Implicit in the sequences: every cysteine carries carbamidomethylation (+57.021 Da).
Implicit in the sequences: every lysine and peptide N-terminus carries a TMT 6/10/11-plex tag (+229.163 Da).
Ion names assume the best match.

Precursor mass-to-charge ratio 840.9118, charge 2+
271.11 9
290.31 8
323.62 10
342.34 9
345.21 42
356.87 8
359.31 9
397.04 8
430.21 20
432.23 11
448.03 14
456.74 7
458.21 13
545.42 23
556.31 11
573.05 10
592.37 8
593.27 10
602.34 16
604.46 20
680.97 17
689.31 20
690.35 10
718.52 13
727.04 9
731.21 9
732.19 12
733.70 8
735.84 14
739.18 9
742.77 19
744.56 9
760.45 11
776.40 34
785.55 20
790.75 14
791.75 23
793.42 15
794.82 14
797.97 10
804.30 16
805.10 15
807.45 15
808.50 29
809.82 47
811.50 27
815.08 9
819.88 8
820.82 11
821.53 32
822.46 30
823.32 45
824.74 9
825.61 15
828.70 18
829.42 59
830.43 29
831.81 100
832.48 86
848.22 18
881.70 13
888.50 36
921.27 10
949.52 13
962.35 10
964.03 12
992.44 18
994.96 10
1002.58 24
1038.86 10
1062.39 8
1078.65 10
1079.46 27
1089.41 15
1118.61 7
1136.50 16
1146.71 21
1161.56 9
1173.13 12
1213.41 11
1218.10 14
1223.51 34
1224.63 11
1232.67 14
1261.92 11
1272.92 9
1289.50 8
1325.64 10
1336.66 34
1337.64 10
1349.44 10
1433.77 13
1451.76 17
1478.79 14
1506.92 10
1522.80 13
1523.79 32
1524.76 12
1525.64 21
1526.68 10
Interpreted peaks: 592.37: y5 | 793.42: y7 | 397.04: y7²⁺ | 921.27: y8 | 992.44: y9 | 1079.46: y10 | 1136.50: y11 | 1223.51: y12 | 1336.66: y13 | 345.21: b1 | 458.21: b2 | 545.42: b3 | 602.34: b4 | 689.31: b5 | 760.45: b6 | 888.50: b7 | 1002.58: b8 | 1089.41: b9 | 1146.71: b10 | 1506.92: b13 | 776.40: y7-NH3 | 430.21: a2 | 831.81: prec-H2O²⁺ | 690.35: b5+i | 1224.63: y12+i | 1337.64: y13+i
Likeliest peptide: DLSGSAQNSGCLSR
Certainty: confident, 99%
Intensity explained: 33%
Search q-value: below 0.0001
Protein match: Potassium voltage-gated channel subfamily KQT member 5 (KCNQ5, Q9NR82)
Location: 665-678
Order not fixed by the main ion series: C11-S13

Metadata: Sample: Homo sapiens. Proteins were digested with trypsin. For these measurements the instrument was Orbitrap Fusion and fragmentation was done by CID. Fragment m/z values are accurate only to about 0.5.